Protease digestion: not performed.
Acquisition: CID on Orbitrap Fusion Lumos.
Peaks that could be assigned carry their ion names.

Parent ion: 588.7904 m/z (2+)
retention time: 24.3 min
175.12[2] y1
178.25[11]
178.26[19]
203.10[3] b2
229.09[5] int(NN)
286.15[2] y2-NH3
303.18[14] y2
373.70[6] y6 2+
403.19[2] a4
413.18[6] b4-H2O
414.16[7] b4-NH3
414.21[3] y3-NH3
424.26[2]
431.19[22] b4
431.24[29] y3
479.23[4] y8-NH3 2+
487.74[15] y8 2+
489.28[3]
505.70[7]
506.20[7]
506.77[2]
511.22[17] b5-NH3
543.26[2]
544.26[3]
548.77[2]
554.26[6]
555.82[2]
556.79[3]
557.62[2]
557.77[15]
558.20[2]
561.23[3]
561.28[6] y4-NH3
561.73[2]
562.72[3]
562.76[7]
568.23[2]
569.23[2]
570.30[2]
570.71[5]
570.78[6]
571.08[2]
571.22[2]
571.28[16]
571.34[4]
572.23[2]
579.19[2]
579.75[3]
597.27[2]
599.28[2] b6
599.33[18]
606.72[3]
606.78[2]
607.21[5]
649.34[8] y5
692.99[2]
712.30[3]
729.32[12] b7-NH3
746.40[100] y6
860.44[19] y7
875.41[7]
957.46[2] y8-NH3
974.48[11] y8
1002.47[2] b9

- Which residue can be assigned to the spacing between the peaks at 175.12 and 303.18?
  Spacing 128.06 -> glutamine (Q), residue mass 128.06.

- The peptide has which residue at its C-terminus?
  Arginine (R)

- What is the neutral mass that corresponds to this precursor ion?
  M = (m/z − 1.00728) × 2 = 1175.566 Da.

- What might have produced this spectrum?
  TTNNPAFQQR
Conf.: confident, 99%